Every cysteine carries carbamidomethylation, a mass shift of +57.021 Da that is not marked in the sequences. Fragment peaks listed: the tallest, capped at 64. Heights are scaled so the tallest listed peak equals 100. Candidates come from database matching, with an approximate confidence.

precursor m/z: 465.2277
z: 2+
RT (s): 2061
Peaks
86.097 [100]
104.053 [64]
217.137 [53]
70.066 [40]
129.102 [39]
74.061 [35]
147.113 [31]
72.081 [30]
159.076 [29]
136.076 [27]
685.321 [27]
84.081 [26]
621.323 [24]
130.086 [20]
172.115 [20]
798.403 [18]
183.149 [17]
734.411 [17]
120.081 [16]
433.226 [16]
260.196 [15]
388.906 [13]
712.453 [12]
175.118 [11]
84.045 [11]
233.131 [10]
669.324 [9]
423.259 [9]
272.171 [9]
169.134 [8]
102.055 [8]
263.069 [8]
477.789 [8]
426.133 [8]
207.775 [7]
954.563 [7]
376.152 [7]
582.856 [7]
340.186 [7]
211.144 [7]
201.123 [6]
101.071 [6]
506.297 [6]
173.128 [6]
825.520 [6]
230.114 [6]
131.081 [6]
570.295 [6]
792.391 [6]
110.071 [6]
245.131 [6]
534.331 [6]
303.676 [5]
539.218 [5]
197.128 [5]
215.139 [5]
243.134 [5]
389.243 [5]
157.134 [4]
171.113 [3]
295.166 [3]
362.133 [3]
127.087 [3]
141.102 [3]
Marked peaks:
ion	m/z
y1	147.113
y2	260.196
y3	423.259
y4	570.295
y5	685.321
y6	798.403
b2	245.131
y1-H2O	129.102
y1-NH3	130.086
y4-CH4SO	506.297
y5-CH4SO	621.323
y6-CH4SO	734.411
a2	217.137
precursor-CH4SO^2	433.226
LDM(ox) internal	376.152
DM(ox)Y internal	426.133
LDM(ox)Y internal	539.218
immonium K-NH3	84.081
immonium L/I	86.097
immonium M	104.053
immonium Y	136.076
Possible identities:
1. MLDM(ox)YLK (very high, 99%)
Mods: oxidation on M4
Calculated mass: 928.4398 Da
Share of listed intensity explained: 55%
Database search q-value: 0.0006
Source protein: Type VI secretion system tube protein Hcp (hcp, A0A106IEA9)
Protein positions: 1-7
Observed mass: 928.441 Da
Order taken from the database: none

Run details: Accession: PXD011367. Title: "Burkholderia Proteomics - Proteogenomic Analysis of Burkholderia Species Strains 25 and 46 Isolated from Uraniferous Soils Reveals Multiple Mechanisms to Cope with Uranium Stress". The sample comes from Burkholderia sp. H5.7(2011). The sample: strain: SRS-46; genome: SAMN08567954; material: cells; treatment: uranyl nitrate; dose: 1000 µM uranium; time: 1 day; medium: 4 M medium with 0.04% yeast extract. The digest was prepared with trypsin. MS instrument: Q Exactive.